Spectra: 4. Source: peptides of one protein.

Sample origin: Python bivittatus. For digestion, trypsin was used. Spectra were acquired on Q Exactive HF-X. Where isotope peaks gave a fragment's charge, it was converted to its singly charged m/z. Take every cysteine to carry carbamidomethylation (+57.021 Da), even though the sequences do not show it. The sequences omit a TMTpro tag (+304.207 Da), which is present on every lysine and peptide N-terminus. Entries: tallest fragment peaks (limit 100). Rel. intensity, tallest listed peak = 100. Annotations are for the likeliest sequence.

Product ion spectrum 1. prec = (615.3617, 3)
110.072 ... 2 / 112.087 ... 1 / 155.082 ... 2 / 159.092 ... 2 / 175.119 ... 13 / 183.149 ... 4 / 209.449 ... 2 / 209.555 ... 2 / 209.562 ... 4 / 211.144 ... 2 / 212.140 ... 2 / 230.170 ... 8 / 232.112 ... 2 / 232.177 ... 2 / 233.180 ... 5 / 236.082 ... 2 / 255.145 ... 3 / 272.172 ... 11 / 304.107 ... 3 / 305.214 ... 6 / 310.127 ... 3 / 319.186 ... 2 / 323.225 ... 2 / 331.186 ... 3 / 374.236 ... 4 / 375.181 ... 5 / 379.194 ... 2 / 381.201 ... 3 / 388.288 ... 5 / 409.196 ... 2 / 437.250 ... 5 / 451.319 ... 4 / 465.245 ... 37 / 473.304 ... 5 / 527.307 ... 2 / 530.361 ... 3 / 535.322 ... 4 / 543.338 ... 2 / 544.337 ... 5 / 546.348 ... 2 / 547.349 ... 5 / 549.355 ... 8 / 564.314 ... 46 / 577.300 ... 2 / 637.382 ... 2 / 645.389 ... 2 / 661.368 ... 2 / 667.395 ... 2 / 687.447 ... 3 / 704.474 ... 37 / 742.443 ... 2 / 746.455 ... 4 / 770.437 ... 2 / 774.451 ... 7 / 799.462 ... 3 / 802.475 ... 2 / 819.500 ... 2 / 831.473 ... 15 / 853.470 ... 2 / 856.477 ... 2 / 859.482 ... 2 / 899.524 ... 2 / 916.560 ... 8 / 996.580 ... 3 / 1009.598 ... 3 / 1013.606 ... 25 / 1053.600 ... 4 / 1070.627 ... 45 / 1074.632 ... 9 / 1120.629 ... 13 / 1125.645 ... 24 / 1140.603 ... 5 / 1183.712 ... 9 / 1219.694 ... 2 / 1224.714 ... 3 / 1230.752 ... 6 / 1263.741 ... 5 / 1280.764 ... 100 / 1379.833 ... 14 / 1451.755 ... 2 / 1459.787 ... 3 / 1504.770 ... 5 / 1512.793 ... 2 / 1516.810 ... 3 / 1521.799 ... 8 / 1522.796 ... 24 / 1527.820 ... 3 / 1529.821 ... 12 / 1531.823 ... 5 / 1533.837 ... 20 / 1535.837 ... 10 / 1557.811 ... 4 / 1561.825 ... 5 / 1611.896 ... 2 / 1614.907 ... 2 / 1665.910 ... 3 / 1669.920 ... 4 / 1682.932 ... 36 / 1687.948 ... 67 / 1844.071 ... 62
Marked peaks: 112.087: immonium R-NH3, 155.082: internal-GP, 175.119: y1, 183.149: internal-PL-CO, 211.144: internal-PL, 255.145: y2-NH3, 272.172: y2, 305.214: cleaved tag, 437.250: a1, 465.245: b1, 527.307: y7-NH3(2+), 530.361: internal-KP, 564.314: b2, 577.300: internal-PLGPPD, 645.389: internal-PDK, 661.368: b3, 687.447: y3-NH3, 704.474: y3, 742.443: internal-PPDK, 746.455: a4, 774.451: b4, 802.475: y4-NH3, 819.500: y4, 831.473: b5, 899.524: y5-NH3, 916.560: y5, 996.580: y6-NH3, 1013.606: y6, 1053.600: y7-NH3, 1070.627: y7, 1140.603: b8, 1183.712: y8, 1263.741: y9-NH3, 1280.764: y9, 1379.833: y10, 1844.071: parent
Putative IDs:
1) CVPLGPPDKPR - firm, 99%

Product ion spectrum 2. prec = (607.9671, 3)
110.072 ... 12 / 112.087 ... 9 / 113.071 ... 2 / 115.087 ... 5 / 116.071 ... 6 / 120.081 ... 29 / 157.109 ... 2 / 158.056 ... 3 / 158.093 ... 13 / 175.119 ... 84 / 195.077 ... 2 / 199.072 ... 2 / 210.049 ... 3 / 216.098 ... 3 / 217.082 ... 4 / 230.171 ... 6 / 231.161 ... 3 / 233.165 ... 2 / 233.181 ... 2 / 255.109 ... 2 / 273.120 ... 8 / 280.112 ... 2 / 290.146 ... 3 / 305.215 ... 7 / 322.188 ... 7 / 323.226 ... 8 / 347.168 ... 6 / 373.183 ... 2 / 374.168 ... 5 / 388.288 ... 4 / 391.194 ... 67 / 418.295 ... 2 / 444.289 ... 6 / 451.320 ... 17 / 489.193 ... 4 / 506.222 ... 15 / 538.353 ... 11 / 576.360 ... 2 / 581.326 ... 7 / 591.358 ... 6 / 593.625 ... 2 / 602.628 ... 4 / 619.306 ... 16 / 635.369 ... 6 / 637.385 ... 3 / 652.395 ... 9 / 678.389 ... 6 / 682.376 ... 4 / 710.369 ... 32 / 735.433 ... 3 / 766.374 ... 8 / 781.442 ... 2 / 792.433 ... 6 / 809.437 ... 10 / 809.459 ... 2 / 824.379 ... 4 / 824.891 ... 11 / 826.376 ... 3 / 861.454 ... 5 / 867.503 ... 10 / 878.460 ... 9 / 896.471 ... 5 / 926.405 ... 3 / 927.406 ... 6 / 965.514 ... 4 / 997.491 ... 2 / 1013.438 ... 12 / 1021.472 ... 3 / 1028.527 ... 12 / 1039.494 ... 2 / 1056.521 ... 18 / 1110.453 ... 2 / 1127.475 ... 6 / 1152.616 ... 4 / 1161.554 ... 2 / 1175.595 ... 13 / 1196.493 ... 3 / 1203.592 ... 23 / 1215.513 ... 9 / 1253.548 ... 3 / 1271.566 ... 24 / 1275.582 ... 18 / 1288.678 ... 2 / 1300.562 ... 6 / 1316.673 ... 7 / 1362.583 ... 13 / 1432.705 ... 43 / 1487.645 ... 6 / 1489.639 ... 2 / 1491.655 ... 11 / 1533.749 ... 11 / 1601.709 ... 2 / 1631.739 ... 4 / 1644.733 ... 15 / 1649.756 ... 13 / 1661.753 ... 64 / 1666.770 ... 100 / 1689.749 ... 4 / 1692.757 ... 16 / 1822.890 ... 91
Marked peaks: 112.087: immonium R-NH3, 120.081: immonium F, 157.109: y1-H2O, 158.093: y1-NH3, 175.119: y1, 231.161: b1(2+), 273.120: y2-NH3, 290.146: y2, 305.215: cleaved tag, 373.183: y3-H2O, 374.168: y3-NH3, 391.194: y3, 489.193: y4-NH3, 506.222: y4, 591.358: b2-NH3, 619.306: y5, 678.389: b3-NH3, 766.374: y6, 792.433: b4-NH3, 809.459: b4, 926.405: y7, 1013.438: y8, 1028.527: a6, 1039.494: b6-NH3, 1056.521: b6, 1110.453: y9-NH3, 1127.475: y9, 1175.595: a7, 1196.493: y10-H2O, 1203.592: b7, 1288.678: a8, 1316.673: b8
Putative IDs:
1) RFSNSCFLDTDR - firm, 99%

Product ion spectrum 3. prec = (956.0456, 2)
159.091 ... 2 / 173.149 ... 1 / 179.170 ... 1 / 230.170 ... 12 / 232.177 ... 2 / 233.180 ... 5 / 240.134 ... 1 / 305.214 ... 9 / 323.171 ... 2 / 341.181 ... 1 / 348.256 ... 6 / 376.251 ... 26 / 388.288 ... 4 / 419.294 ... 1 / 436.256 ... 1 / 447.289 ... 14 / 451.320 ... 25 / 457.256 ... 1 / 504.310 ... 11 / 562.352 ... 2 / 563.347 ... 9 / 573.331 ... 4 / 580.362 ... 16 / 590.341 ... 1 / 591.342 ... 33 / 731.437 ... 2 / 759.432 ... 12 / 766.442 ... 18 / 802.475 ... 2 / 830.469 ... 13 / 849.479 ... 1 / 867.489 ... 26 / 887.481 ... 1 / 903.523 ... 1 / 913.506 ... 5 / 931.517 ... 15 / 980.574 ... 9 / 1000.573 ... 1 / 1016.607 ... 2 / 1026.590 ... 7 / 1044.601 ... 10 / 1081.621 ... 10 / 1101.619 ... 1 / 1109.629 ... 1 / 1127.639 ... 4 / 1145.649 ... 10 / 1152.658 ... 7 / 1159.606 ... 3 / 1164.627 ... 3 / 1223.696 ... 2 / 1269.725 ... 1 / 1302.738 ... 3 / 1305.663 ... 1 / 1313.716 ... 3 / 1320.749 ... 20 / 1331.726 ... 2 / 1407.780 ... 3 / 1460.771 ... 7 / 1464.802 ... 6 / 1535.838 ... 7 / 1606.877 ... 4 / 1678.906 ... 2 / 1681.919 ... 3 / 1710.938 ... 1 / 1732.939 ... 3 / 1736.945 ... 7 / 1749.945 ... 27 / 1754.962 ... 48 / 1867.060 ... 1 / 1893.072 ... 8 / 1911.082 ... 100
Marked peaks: 159.091: immonium W, 240.134: internal-PAA, 305.214: cleaved tag, 341.181: internal-PAAT, 348.256: a1, 376.251: b1, 419.294: a2, 447.289: b2, 451.320: y1, 504.310: b3, 562.352: y2-H2O, 563.347: a4, 573.331: b4-H2O, 580.362: y2, 591.342: b4, 731.437: a6, 759.432: b6, 766.442: y3, 802.475: a7, 830.469: b7, 849.479: y4-H2O, 867.489: y4, 903.523: a8, 913.506: b8-H2O, 931.517: b8, 980.574: y5, 1016.607: a9, 1026.590: b9-H2O, 1044.601: b9, 1081.621: y6, 1127.639: b10-H2O, 1145.649: b10, 1152.658: y7, 1223.696: y8, 1302.738: y9-H2O, 1313.716: b11-H2O, 1320.749: y9, 1331.726: b11, 1407.780: y10, 1460.771: b12, 1464.802: y11, 1535.838: y12, 1911.082: parent
Putative IDs:
1) AAGSPAATITWEK - firm, 99%

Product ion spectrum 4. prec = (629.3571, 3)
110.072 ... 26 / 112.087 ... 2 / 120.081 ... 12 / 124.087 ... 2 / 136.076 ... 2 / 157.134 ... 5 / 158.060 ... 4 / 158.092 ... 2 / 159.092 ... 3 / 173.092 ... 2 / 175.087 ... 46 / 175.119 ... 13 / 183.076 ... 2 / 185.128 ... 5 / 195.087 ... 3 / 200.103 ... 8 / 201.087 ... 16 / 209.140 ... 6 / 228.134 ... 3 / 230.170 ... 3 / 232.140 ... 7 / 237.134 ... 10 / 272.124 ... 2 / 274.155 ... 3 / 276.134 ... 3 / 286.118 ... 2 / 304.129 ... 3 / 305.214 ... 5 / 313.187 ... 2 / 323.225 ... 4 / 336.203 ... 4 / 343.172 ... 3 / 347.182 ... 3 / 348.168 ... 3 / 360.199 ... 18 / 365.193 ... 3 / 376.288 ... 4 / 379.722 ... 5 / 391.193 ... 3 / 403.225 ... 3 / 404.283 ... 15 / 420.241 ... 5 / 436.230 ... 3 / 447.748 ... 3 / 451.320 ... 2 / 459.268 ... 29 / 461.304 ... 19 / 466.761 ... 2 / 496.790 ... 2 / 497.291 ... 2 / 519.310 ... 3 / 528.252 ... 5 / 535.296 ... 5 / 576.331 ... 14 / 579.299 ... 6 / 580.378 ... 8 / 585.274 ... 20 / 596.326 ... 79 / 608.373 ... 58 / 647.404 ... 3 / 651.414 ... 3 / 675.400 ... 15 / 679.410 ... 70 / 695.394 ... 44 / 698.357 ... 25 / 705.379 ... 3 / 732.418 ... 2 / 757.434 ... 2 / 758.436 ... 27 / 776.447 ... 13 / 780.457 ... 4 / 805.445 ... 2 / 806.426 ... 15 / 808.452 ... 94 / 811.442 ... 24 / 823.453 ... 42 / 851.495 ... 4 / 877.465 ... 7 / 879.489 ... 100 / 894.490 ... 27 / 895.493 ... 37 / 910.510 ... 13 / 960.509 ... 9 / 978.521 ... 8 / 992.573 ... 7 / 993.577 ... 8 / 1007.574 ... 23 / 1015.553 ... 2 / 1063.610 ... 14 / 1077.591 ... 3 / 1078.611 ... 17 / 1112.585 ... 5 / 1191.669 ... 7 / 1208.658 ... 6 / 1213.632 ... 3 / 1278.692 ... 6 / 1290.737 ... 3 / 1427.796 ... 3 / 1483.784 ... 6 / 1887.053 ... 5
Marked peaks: 110.072: immonium H, 112.087: immonium R-NH3, 120.081: immonium F, 157.134: internal-AL-CO, 158.092: y1-NH3, 173.092: internal-AE-CO, 175.119: y1, 183.076: internal-AE-H2O, 185.128: internal-AL, 200.103: internal-AQ, 201.087: internal-AE, 209.140: internal-VH-CO, 228.134: internal-QV, 232.140: y2, 237.134: internal-VH, 272.124: internal-AEA, 276.134: internal-GFA, 305.214: cleaved tag, 313.187: internal-LAQ, 336.203: internal-VHV, 343.172: y3-NH3, 360.199: y3, 365.193: internal-QVH, 376.288: a1, 404.283: b1, 436.230: internal-AQVH, 447.748: y8(2+), 459.268: y4, 461.304: b2, 579.299: y5-NH3, 580.378: a3, 596.326: y5, 608.373: b3, 651.414: a4, 679.410: b4, 695.394: y6, 780.457: a5, 806.426: y7-NH3, 808.452: b5, 823.453: y7, 851.495: a6, 877.465: y8-NH3, 879.489: b6, 894.490: y8, 992.573: b7, 1007.574: y9, 1063.610: b8, 1078.611: y10, 1191.669: b9, 1278.692: y12, 1290.737: b10, 1427.796: b11
Putative IDs:
1) VGFAEALAQVHVQGR - firm, 99%

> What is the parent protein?
Basement membrane-specific heparan sulfate proteoglycan core protein (HSPG2, A0A9F5JAX4).